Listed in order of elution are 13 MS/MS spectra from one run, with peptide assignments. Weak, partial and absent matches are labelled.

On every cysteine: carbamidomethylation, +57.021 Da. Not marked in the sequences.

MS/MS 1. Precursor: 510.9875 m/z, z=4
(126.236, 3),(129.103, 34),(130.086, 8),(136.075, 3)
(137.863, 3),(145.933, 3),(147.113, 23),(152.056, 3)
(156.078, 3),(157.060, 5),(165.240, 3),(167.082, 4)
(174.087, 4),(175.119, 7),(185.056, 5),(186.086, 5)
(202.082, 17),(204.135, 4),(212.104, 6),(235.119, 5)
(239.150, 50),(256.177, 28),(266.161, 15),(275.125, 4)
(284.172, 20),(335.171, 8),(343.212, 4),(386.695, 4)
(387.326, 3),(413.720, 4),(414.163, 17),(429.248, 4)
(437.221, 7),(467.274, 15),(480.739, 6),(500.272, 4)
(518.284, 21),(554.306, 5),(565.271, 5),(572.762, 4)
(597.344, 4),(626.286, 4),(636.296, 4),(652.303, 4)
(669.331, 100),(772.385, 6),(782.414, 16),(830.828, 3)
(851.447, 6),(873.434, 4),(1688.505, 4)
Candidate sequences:
1. VRPNSDLSNSTGQS(+79.97)PHHK - very high, 99%
Marked peaks: 669.331: b(6), 239.150: b(2)-NH3, 129.103: y(1)-H2O, 256.177: b(2), 147.113: y(1), 518.284: y(4), 284.172: y(2), 202.082: internal NS, 414.163: internal PNSD, 782.414: b(7), 266.161: y(2)-H2O, 467.274: b(4), 130.086: y(1)-NH3, 335.171: b(6) 2+, 437.221: y(8)-H3PO4 2+, 772.385: y(7)-H3PO4, 212.104: internal PN, 480.739: y(9)-H3PO4 2+, 851.447: b(8)-H2O, 554.306: b(5), 186.086: internal GQ, 235.119: internal PH, 873.434: y(8)-H3PO4, 275.125: internal HH, 500.272: y(4)-H2O, 174.087: internal NS-CO, 652.303: b(6)-NH3, 386.695: y(7)-H3PO4 2+

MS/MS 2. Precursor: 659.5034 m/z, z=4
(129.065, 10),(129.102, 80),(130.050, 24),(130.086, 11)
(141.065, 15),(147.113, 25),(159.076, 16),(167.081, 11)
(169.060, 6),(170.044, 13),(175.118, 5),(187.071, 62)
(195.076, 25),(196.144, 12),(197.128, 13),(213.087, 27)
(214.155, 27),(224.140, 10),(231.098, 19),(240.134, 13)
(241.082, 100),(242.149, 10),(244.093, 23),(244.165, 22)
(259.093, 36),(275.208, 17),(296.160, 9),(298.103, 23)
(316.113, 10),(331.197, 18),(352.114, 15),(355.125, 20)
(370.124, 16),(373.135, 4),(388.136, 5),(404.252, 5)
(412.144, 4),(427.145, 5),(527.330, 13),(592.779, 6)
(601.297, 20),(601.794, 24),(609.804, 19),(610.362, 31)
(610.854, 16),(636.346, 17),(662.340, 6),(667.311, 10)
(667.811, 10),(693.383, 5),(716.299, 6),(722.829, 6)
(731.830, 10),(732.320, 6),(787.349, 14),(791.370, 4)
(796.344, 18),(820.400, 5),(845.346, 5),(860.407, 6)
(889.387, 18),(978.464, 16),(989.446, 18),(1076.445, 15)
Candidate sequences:
1. EEEEGGEGEEEDTKES(+79.97)EEEEKK - high, 90%
2. EEEEGGEGEEEDT(+79.97)KESEEEEKK - very low, 10%
Marked peaks for the leading candidate: 241.082: b(2)-H2O, 129.102: y(1)-H2O, 259.093: b(2), 147.113: y(1), 298.103: internal EEG-H2O, 244.093: internal EGG, 609.804: y(10)-H3PO4 2+, 231.098: a(2), 889.387: y(15)-H3PO4 2+, 796.344: y(13)-H3PO4 2+, 989.446: y(8)-H3PO4, 275.208: y(2), 370.124: b(3)-H2O, 130.086: y(1)-NH3, 316.113: internal EEG, 731.830: y(12)-H3PO4 2+, 667.811: y(11)-H3PO4 2+ M+1, 667.311: y(11)-H3PO4 2+, 662.340: y(5), 860.407: y(7)-H3PO4, 716.299: y(11) 2+, 388.136: b(3), 404.252: y(3), 845.346: y(13) 2+, 791.370: y(6), 373.135: internal EEGG

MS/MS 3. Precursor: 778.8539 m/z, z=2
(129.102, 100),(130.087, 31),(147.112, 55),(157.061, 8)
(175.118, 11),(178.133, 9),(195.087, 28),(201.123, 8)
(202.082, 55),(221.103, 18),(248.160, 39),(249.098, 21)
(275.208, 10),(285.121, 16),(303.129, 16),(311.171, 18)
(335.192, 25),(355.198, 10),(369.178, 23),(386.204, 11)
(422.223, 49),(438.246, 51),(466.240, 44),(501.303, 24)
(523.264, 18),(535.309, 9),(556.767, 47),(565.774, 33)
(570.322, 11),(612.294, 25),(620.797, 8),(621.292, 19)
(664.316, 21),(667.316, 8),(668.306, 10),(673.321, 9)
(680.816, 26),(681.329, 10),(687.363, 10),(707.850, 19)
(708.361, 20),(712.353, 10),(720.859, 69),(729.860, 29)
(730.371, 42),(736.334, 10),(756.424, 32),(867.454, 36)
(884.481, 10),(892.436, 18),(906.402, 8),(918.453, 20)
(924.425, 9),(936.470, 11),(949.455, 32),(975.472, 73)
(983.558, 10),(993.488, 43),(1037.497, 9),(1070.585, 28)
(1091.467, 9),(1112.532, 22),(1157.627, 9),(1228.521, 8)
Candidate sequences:
1. ISQHGGSS(+79.97)TSLSSTK - low, 55%
2. ISQHGGSSTS(+79.97)LSSTK - very low, 20%
3. ISQHGGSST(+79.97)SLSSTK - very low, 15%
Marked peaks for the leading candidate: 129.102: y(1)-H2O, 202.082: internal GGS, 147.112: y(1), 438.246: a(4), 422.223: y(4), 466.240: b(4), 993.488: y(11)-H3PO4, 248.160: y(2), 565.774: y(12)-H3PO4 2+, 130.087: y(1)-NH3, 729.860: precursor-H3PO4 2+, 335.192: y(3), 311.171: b(3)-H2O, 523.264: b(5), 936.470: y(10)-H3PO4, 736.334: b(8)-H3PO4, 924.425: b(10)-H3PO4, 535.309: y(5), 1037.497: b(11)-H3PO4, 1091.467: y(11), 673.321: y(14)-H3PO4 2+, 201.123: b(2), 667.316: b(7), 1228.521: y(12)

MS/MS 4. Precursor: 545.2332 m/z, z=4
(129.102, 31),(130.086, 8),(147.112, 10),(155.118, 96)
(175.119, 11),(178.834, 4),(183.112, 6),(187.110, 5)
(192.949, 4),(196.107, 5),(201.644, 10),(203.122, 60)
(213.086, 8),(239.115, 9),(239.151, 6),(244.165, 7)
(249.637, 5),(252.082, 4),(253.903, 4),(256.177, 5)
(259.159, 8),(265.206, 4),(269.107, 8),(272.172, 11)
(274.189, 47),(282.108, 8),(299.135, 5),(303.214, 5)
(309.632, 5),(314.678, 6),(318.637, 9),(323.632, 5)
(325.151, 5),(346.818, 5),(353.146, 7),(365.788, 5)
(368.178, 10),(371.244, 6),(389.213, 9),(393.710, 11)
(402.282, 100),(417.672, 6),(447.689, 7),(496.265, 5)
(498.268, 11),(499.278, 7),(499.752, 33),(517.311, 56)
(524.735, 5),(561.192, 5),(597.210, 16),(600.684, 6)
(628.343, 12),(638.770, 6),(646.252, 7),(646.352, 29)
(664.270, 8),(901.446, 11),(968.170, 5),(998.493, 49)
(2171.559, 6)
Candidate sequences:
1. VMHTQCHSTPDS(+79.97)AEDVRK - very high, 99%
Marked peaks: 402.282: y(3), 203.122: a(2), 517.311: y(4), 998.493: y(9)-H3PO4, 499.752: y(9)-H3PO4 2+, 129.102: y(1)-H2O, 646.352: y(5), 628.343: y(5)-H2O, 901.446: y(8)-H3PO4, 393.710: y(7)-H3PO4 2+, 201.644: y(3) 2+, 368.178: b(3), 147.112: y(1), 239.115: internal HT, 130.086: y(1)-NH3, 259.159: y(4) 2+, 213.086: internal PD, 269.107: internal MH, 447.689: b(7) 2+, 314.678: y(5)-H2O 2+, 638.770: b(11)-H2O 2+, 256.177: internal VR, 303.214: y(2)

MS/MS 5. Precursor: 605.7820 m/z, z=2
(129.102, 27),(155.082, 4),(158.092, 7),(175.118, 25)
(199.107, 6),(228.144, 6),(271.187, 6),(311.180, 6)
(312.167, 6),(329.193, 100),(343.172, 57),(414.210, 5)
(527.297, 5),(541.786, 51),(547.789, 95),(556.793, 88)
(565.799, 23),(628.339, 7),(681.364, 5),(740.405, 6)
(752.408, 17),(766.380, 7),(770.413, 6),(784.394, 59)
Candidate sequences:
1. RADALTSS(+79.97)PGR - high, 95%
Marked peaks: 329.193: y(3), 556.793: precursor-H3PO4 2+, 784.394: b(8)-H3PO4, 343.172: b(3), 175.118: y(1), 628.339: b(6), 158.092: y(1)-NH3, 770.413: y(8)-H3PO4, 312.167: y(3)-NH3, 311.180: y(3)-H2O, 228.144: b(2), 527.297: b(5), 414.210: b(4), 155.082: internal PG

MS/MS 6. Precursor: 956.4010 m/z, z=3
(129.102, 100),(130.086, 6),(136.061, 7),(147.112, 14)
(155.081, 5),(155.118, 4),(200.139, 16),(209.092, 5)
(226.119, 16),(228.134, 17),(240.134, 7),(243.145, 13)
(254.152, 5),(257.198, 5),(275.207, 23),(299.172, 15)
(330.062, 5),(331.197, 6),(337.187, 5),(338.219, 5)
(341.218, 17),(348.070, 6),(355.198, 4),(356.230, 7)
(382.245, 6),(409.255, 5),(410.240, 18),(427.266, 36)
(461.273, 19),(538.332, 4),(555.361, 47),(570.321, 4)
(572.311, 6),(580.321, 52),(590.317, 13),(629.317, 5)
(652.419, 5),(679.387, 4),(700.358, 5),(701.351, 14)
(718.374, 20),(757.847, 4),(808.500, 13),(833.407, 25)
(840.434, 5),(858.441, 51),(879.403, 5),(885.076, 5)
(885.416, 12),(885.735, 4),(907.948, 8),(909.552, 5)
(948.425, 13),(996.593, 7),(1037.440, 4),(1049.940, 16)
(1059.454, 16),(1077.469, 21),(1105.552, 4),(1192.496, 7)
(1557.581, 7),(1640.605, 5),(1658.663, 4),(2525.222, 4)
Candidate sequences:
1. KNLAKPGVTSTS(+79.97)DS(+79.97)EDEDDQEGEKK - very low, 35%
2. KNLAKPGVTST(+79.97)S(+79.97)DSEDEDDQEGEKK - very low, 20%
3. KNLAKPGVTST(+79.97)SDS(+79.97)EDEDDQEGEKK - very low, 15%
4. KNLAKPGVTS(+79.97)TS(+79.97)DSEDEDDQEGEKK - very low, 15%
Marked peaks for the leading candidate: 129.102: y(1)-H2O, 555.361: b(5), 427.266: b(4), 833.407: y(7), 275.207: y(2), 1077.469: y(9), 718.374: y(6), 461.273: y(4), 410.240: b(4)-NH3, 228.134: internal NL, 1059.454: y(9)-H2O, 200.139: internal AK, 226.119: b(2)-NH3, 299.172: internal NLA, 701.351: y(6)-NH3, 147.112: y(1), 590.317: y(5), 243.145: b(2), 948.425: y(8), 808.500: b(8), 356.230: b(3), 1192.496: y(10), 996.593: b(10), 382.245: internal KPGV, 130.086: y(1)-NH3, 572.311: y(5)-H2O, 700.358: y(6)-H2O, 338.219: b(3)-H2O, 254.152: internal PGV, 409.255: b(4)-H2O, 257.198: y(2)-H2O, 155.081: internal PG, 909.552: b(9), 652.419: b(6), 538.332: b(5)-NH3, 1658.663: b(15)-NH3, 355.198: internal PGVT

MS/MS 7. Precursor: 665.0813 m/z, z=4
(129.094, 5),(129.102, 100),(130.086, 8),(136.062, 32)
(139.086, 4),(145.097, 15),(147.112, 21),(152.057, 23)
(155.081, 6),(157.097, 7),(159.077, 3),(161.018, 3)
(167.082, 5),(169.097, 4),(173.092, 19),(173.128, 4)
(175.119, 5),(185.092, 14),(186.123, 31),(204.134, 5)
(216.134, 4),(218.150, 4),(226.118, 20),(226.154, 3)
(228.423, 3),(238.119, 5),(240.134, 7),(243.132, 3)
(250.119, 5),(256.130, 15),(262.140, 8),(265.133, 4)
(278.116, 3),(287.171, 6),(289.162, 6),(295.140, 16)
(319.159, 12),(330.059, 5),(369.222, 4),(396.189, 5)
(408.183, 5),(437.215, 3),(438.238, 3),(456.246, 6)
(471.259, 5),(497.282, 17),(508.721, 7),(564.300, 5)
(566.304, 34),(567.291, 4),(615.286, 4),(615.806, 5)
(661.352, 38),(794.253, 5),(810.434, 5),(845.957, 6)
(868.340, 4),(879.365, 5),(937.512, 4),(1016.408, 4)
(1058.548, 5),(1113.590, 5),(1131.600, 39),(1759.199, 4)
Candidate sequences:
1. ATTTS(+79.97)PQTVATTTGKPSASKPGTGTTK - moderate, 75%
2. ATT(+79.97)TSPQTVATTTGKPSASKPGTGTTK - very low, 5%
3. ATTT(+79.97)SPQTVATTTGKPSASKPGTGTTK - very low, 5%
Marked peaks for the leading candidate: 129.102: y(1)-H2O, 1131.600: y(12), 661.352: y(7), 566.304: y(12) 2+, 147.112: y(1), 173.092: b(2), 145.097: a(2), 256.130: b(3)-H2O, 130.086: y(1)-NH3, 155.081: b(2)-H2O, 845.957: y(18) 2+, 287.171: internal TGK, 471.259: internal PSASK, 810.434: y(17) 2+, 1113.590: y(12)-H2O, 564.300: y(6), 868.340: b(8)

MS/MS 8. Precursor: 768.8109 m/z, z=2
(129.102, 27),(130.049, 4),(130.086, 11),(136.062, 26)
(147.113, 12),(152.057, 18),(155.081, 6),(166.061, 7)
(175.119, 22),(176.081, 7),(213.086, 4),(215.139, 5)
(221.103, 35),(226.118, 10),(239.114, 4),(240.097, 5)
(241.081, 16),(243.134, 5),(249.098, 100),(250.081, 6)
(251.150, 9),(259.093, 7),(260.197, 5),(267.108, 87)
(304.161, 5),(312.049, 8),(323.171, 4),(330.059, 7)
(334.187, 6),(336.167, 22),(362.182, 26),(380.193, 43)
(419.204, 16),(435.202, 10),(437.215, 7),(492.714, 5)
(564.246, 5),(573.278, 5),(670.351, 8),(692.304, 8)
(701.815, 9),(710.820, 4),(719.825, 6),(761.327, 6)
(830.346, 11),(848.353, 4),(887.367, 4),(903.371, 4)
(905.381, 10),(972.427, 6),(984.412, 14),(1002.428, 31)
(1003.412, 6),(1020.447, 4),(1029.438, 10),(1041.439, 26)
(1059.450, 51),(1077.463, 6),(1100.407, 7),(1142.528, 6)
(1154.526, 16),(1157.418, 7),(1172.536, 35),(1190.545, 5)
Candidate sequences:
1. EHLGPGSS(+79.97)QEMER - moderate, 75%
2. EHLGPGS(+79.97)SQEMER - very low, 20%
Marked peaks for the leading candidate: 249.098: b(2)-H2O, 267.108: b(2), 1059.450: y(10)-H3PO4, 380.193: b(3), 1172.536: y(11)-H3PO4, 1002.428: y(9)-H3PO4, 362.182: b(3)-H2O, 175.119: y(1), 419.204: b(4)-H2O, 905.381: y(8)-H3PO4, 435.202: y(3), 251.150: internal HL, 692.304: y(5), 1100.407: y(9), 1157.418: y(10), 437.215: b(4), 761.327: y(6)-H3PO4, 719.825: precursor-H3PO4 2+, 155.081: internal GP, 564.246: y(4), 304.161: y(2), 573.278: b(6)-H2O, 848.353: y(7)-H3PO4, 239.114: a(2)

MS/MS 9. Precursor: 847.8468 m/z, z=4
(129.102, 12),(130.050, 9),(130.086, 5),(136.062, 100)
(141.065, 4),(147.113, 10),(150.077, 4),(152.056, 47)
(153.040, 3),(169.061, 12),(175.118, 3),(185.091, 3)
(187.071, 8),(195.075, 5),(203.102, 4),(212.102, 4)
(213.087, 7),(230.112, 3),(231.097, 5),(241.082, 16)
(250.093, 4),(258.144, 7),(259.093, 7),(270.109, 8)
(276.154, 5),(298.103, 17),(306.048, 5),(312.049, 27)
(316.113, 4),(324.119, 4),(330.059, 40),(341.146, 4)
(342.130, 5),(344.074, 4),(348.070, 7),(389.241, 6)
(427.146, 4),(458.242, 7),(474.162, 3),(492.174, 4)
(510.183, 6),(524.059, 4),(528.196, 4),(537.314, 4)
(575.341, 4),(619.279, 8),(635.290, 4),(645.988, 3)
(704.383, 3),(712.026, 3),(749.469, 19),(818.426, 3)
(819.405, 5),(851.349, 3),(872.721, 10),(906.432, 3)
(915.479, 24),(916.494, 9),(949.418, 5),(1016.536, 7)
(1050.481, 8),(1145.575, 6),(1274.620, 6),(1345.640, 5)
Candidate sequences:
1. EGEETEGS(+79.97)EEEDRENDKAEETPNESVLEK - moderate, 65%
2. EGEET(+79.97)EGSEEEDRENDKAEETPNESVLEK - very low, 20%
Marked peaks for the leading candidate: 915.479: y(8), 298.103: b(3)-H2O, 129.102: y(1)-H2O, 169.061: b(2)-H2O, 147.113: y(1), 187.071: b(2), 458.242: y(8) 2+, 1016.536: y(9), 258.144: y(2)-H2O, 389.241: y(3), 1145.575: y(10), 1274.620: y(11), 1345.640: y(12), 276.154: y(2), 130.086: y(1)-NH3, 341.146: internal PNE, 575.341: y(5), 528.196: b(5)-H2O, 316.113: b(3), 427.146: b(4)-H2O, 818.426: y(7), 704.383: y(6)

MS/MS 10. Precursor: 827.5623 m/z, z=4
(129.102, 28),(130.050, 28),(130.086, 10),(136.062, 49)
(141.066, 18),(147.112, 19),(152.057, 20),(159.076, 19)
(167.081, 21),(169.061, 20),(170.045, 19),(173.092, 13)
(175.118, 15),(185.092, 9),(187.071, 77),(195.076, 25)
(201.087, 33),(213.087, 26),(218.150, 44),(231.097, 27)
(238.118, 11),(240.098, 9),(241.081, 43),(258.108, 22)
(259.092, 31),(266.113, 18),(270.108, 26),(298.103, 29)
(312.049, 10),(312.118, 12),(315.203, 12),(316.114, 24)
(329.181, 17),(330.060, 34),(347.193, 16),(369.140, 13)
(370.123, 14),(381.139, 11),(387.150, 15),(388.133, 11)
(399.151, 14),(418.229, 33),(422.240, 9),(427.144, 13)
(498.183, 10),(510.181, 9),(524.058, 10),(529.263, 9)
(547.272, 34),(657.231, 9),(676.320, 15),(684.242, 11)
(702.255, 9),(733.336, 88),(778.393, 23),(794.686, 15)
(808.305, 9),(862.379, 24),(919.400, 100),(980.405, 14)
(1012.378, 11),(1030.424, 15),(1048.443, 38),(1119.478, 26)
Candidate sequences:
1. EGSS(+79.97)EKDEGEQEEEEGETEAEGEGEEAEAK - low, 45%
2. EGS(+79.97)SEKDEGEQEEEEGETEAEGEGEEAEAK - very low, 30%
3. EGSSEKDEGEQEEEEGET(+79.97)EAEGEGEEAEAK - very low, 10%
Marked peaks for the leading candidate: 919.400: y(9), 733.336: y(7), 187.071: b(2), 218.150: y(2), 241.081: internal EE-H2O, 1048.443: y(10), 547.272: y(5), 201.087: internal EA, 418.229: y(4), 259.092: internal EE, 298.103: internal EGE-H2O, 129.102: y(1)-H2O, 231.097: internal ET, 1119.478: y(11), 213.087: internal ET-H2O, 862.379: y(8), 316.114: internal EGE, 258.108: internal EQ, 169.061: b(2)-H2O, 147.112: y(1), 159.076: a(2), 329.181: y(3)-H2O, 347.193: y(3), 676.320: y(6), 1030.424: y(10)-H2O, 387.150: internal EQE, 370.123: internal EEE-H2O, 369.140: internal EQE-H2O, 173.092: internal EA-CO, 388.133: internal EEE, 130.086: y(1)-NH3, 240.098: internal EQ-H2O, 529.263: y(5)-H2O

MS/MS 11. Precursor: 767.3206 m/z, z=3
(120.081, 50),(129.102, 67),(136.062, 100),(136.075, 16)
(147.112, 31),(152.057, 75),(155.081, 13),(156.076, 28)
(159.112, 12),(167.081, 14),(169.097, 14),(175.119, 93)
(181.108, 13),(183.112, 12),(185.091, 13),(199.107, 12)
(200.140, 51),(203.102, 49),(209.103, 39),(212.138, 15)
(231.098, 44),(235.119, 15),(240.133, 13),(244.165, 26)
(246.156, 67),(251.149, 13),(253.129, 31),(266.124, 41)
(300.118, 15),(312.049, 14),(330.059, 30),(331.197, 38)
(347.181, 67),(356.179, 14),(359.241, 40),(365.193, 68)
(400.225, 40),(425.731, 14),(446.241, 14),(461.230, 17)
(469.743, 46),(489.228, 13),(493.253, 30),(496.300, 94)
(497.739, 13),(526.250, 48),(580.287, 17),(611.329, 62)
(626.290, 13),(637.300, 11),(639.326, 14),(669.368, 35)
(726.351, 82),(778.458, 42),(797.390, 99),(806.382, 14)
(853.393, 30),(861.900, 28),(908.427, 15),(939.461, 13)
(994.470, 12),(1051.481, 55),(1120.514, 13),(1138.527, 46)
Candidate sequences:
1. NLHQSGFS(+79.97)LSGS(+79.97)QADDHIAR - high, 90%
Marked peaks: 797.390: y(7), 496.300: y(4), 175.119: y(1), 726.351: y(6), 365.193: b(3), 347.181: b(3)-H2O, 246.156: y(2), 611.329: y(5), 1051.481: y(10)-H3PO4, 200.140: a(2), 120.081: immonium F, 526.250: y(10)-H3PO4 2+, 1138.527: y(11)-H3PO4, 266.124: internal HQ, 359.241: y(3), 493.253: b(4), 853.393: b(8)-H3PO4, 580.287: b(5), 908.427: y(8)-NH3, 251.149: internal LH, 497.739: y(9)-H3PO4 2+, 994.470: y(9)-H3PO4, 637.300: b(6)

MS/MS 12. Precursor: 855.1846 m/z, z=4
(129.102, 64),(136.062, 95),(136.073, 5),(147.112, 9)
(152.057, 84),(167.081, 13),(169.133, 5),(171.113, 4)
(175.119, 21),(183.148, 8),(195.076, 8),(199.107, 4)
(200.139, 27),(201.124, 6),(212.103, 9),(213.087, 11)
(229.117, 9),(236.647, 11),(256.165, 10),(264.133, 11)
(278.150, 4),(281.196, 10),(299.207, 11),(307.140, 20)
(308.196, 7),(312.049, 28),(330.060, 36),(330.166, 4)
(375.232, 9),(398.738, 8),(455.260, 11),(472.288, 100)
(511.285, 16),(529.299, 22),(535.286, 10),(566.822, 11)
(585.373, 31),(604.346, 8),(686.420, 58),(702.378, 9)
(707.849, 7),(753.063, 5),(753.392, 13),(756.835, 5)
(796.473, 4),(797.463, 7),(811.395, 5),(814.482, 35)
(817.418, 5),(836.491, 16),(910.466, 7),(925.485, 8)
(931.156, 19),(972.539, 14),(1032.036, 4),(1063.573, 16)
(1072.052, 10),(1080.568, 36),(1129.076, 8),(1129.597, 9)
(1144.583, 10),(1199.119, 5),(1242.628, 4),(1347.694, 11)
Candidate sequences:
1. AKVETPPLSAS(+79.97)PPQQRPPGPGTGDSAQTLPSLR - high, 90%
2. AKVETPPLS(+79.97)ASPPQQRPPGPGTGDSAQTLPSLR - very low, 10%
Marked peaks for the leading candidate: 472.288: y(4), 686.420: y(6), 1080.568: y(21) 2+, 814.482: y(7), 585.373: y(5), 200.139: b(2), 529.299: b(5), 175.119: y(1), 1063.573: b(11)-H3PO4, 836.491: b(8), 511.285: b(5)-H2O, 972.539: y(9), 236.647: y(4) 2+, 1347.694: y(27)-H3PO4 2+, 299.207: b(3), 455.260: y(4)-NH3, 535.286: y(10)-H2O 2+, 1072.052: y(21)-NH3 2+, 281.196: b(3)-H2O, 1144.583: y(11), 229.117: internal VE, 375.232: y(3), 212.103: internal GPG, 1129.076: y(22) 2+, 398.738: y(7)-H2O 2+, 797.463: y(7)-NH3, 308.196: internal PPL, 201.124: internal LS, 753.063: y(22) 3+, 1199.119: y(24)-H3PO4 2+, 817.418: y(17)-NH3 2+, 171.113: internal TP-CO, 1242.628: y(25)-H3PO4 2+, 796.473: y(7)-H2O, 1032.036: y(20) 2+, 199.107: internal TP, 330.166: internal VET

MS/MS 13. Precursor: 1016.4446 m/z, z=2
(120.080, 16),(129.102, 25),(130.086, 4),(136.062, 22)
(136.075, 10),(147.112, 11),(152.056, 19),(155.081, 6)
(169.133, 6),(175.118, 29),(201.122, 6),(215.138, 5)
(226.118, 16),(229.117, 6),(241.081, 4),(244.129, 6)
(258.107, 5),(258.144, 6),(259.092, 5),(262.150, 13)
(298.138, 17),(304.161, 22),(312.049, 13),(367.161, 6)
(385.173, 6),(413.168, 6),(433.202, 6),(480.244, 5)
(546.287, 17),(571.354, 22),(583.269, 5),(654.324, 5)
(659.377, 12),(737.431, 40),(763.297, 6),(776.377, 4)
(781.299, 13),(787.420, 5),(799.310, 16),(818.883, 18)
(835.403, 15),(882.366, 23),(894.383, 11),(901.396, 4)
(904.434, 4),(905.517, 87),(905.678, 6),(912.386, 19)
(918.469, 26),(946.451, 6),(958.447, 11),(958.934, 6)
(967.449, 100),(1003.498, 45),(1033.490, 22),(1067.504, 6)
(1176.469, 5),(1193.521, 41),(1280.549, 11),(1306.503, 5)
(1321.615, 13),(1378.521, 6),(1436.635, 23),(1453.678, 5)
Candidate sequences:
1. S(+79.97)LDSLDKCDMQILEER - high, 95%
Marked peaks: 967.449: precursor-H3PO4 2+, 1193.521: y(9), 175.118: y(1), 918.469: y(7), 1436.635: y(11), 1033.490: y(8), 304.161: y(2), 818.883: y(13) 2+, 298.138: b(3)-H3PO4, 546.287: y(4), 1321.615: y(10), 659.377: y(5), 385.173: b(4)-H3PO4, 433.202: y(3), 787.420: y(6), 901.396: b(8)-H3PO4

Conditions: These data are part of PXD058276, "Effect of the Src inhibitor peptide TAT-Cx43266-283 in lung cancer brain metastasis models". The sample is from Mus musculus. Lysis in 8 M urea/HEPES with phosphatase inhibitors, reduction with DTT, alkylation with iodoacetamide, immobilized trypsin digestion, AssayMAP Bravo desalting and TiO2 phosphopeptide enrichment; LC-MS/MS on a Q Exactive. Enzyme used for proteolysis: trypsin. Tandem mass spectra were obtained on Q Exactive.